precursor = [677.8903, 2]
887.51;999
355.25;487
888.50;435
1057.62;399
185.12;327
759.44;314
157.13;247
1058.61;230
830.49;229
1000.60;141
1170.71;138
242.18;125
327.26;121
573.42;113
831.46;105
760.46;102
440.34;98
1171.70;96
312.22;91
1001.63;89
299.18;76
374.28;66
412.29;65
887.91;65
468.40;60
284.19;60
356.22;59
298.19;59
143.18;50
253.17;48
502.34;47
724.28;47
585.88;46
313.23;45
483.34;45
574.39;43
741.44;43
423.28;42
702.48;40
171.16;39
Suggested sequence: AILGIGAGEAQNLK
Conf.: 0.99
Mass error: +3.3 ppm | Bonds covered: 10 of 13 | Protein: Luciferase family protein (Nmar_1109, A9A4M7) | Location: 108-121 | Species: Nitrosopumilus maritimus | Order not shown by the fragments: A1-I2, N12-K14
Fragment matches: 157.13 a2+; 185.12 b2+; 242.18 y2-H2O+; 298.19 b3+; 327.26 a4+; 355.25 b4+; 374.28 y3+; 440.34 a5+; 468.40 b5+; 502.34 y4+; 573.42 y5+; 574.39 y5+ isotope; 585.88 y12++; 702.48 y6+; 741.44 y7-H2O+; 759.44 y7+; 760.46 y7+ isotope; 830.49 y8+; 831.46 y8+ isotope; 887.51 y9+; 1000.60 y10+; 1001.63 y10+ isotope; 1057.62 y11+; 1058.61 y11+ isotope; 1170.71 y12+; 1171.70 y12+ isotope

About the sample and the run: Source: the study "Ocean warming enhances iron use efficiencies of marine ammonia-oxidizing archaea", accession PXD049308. Sample origin: Nitrosopumilus maritimus SCM1. Recorded for this sample: strain: SCM1; material: whole cells; medium: trace metal clean medium with 1 mM ammonia. For digestion, trypsin was used. Analysis was carried out on Orbitrap Fusion. Fragment m/z values are accurate only to about 0.5.